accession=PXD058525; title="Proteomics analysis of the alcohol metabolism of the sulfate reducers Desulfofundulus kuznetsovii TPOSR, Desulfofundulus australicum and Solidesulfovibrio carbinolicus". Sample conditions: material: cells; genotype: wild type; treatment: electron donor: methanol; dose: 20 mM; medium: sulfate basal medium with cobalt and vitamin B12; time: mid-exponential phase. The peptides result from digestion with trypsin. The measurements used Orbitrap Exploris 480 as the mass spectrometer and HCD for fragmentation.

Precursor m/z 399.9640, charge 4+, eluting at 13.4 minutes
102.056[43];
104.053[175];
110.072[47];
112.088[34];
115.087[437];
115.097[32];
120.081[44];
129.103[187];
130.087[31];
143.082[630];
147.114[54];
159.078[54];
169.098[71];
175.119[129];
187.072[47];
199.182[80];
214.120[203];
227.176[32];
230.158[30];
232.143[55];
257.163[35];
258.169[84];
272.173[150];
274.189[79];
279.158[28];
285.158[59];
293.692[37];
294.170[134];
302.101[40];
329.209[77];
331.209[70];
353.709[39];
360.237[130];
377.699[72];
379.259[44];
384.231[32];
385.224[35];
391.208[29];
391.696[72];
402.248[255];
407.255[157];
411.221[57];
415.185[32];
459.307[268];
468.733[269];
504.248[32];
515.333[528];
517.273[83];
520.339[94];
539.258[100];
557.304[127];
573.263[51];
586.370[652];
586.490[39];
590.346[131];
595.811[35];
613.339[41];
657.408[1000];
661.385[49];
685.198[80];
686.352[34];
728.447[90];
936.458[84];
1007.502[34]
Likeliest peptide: RHILGEDDAMVGRK (very high)
Error: +4.2 ppm; Backbone bonds with an ion: 10 of 13; From protein: Triosephosphate isomerase (tpiA, A0A4P6HK28); Observed mass: 1595.827 Da
Identified fragments: 147.114: y1 | 360.237: y3 | 459.307: y4 | 230.158: y4^2+ | 590.346: y5 | 661.385: y6 | 539.258: y10^2+ | 294.170: b2 | 407.255: b3 | 520.339: b4 | 353.709: b6^2+ | 411.221: b7^2+ | 936.458: b8 | 468.733: b8^2+ | 1007.502: b9 | 504.248: b9^2+ | 129.103: y1-H2O | 130.087: y1-NH3 | 379.259: a3 | 302.101: int GED | 415.185: int LGED | 102.056: imm E | 104.053: imm M | 110.072: imm H | 112.088: imm R-NH3
Probably co-isolated: AAAALQVR (2+, m/z 400.25): 143.082: b2 | 175.119: y1 | 214.120: b3 | 274.189: y2 | 285.158: b4 | 402.248: y3 | 515.333: y4 | 586.370: y5 | 657.408: y6 | 728.447: y7